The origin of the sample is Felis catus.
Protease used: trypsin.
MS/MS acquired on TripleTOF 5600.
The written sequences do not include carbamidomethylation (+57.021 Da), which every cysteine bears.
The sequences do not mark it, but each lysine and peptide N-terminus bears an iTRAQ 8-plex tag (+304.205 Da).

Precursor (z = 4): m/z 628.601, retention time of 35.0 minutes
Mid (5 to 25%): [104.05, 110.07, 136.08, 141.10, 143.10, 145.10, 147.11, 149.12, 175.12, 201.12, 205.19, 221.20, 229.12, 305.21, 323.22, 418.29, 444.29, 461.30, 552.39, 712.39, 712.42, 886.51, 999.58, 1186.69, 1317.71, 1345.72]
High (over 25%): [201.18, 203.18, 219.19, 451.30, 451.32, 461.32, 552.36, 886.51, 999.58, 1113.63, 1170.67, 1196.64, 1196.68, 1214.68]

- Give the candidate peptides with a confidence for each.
  RPQEALNTMILDICTK
Match confidence: 99%

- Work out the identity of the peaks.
  104.05 = M immonium; 201.12 = internal LD-CO; 229.12 = internal LD; 305.21 = whole tag; 451.32 = y1; 461.32 = b1; 552.36 = y2; 712.39 = y3; 886.51 = b5; 999.58 = b6; 1113.63 = b7; 1186.69 = a8; 1196.68 = b8-H2O; 1214.68 = b8; 1345.72 = b9